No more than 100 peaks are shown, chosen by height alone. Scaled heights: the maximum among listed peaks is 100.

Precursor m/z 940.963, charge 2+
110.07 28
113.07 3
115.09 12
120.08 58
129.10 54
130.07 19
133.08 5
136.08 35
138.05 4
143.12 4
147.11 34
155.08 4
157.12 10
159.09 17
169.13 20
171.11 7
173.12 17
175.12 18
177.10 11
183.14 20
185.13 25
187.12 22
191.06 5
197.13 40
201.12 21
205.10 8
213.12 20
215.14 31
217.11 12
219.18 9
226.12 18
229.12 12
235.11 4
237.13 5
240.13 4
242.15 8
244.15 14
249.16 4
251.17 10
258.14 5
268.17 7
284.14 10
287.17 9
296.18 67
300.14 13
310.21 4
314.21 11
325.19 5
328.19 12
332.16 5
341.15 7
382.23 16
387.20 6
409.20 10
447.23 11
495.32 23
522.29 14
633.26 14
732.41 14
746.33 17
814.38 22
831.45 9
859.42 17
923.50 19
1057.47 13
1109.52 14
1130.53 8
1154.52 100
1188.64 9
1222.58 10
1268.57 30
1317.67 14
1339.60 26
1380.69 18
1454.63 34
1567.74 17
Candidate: LTVLDANPNEYELLC(+45.99)K
P(correct): 99%
Monoisotopic mass: 1879.9060 Da
Intensity explained: 36%
Bond coverage: 11 of 15
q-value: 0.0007
Precursor neutral mass: 1879.911 Da
Peptide ends: one end was not made by the enzyme
Order not shown by the fragments: L1-T2, N9-E10, Y11-E12, L14-C15
Fragment assignments: imm. Y at 136.08, y1+ at 147.11, b2-H2O+ at 197.13, b2+ at 215.14, b3+ at 314.21, int VLD at 328.19, int PNE at 341.15, y3+ at 409.20, y4+ at 522.29, int PNEYE at 633.26, int PNEYEL at 746.33, y6+ at 814.38, y8+ at 1057.47, y9+ at 1154.52, y10+ at 1268.57, y11+ at 1339.60, y12+ at 1454.63, y13+ at 1567.74

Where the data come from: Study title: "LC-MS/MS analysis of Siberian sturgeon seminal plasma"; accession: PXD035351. Origin (species): Acipenser baerii. Seminal plasma by double centrifugation, 3 kDa concentration; TCEP reduction, MMTS alkylation, trypsin digestion, HLB desalting; Evosep One with C18 column, Orbitrap Exploris 480 DDA HCD, four MS1 ranges (350-600, 600-800, 800-1400, 350-1400 m/z). Sample conditions: material: seminal plasma; treatment: LH-RH injection. The peptides come from proteins digested with trypsin. Mass spectrometer used: Orbitrap Exploris 480.